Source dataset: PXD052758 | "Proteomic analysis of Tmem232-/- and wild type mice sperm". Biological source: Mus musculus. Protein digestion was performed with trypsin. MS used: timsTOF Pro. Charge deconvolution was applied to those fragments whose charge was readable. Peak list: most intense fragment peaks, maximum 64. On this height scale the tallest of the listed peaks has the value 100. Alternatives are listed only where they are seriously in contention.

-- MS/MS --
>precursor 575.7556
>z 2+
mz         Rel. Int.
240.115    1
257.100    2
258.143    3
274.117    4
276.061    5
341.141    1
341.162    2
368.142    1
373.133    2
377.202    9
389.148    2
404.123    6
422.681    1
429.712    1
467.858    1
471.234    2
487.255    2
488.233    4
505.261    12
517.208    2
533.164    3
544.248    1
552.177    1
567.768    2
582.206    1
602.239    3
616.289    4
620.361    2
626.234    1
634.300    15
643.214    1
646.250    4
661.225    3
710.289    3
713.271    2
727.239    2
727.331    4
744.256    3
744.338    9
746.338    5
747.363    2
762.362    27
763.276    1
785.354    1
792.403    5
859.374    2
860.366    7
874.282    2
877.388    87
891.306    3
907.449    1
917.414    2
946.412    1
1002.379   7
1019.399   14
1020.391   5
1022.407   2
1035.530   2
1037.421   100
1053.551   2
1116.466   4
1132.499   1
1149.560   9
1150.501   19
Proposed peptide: IC[Carbamidomethyl]DQEQTEK
Confidence in the match: near certain, 99%
Modifications: carbamidomethylation on C2
Molecular formula: C45H75N13O20S
Error: -0.5 ppm
Share of listed intensity explained: 75%
Source protein: A-kinase anchor protein 3 (Akap3, O88987)
Location: 581-589
Organism: Mus musculus
Precursor neutral mass: 1149.497 Da
Order not fixed by the main ion series: T7-K9
Fragment assignments: y3 +TEK (377.202), y4 +Q (505.261), y5 +E (634.300), y6 +Q (762.362), y7 +D (877.388), y8 +C[Carbamidomethyl] (1037.421), b3 +IC[Carbamidomethyl]D (389.148), b4 +Q (517.208), b5 +E (646.250), y2-H2O (258.143), y4-H2O (487.255), y4-NH3 (488.233), y5-H2O (616.289), y7-H2O (859.374), y7-NH3 (860.366), y8-H2O (1019.399), y8-NH3 (1020.391), precursor (1150.501), int(DQE) (373.133), int(C[Carbamidomethyl]DQ) (404.123), int(C[Carbamidomethyl]DQE) (533.164)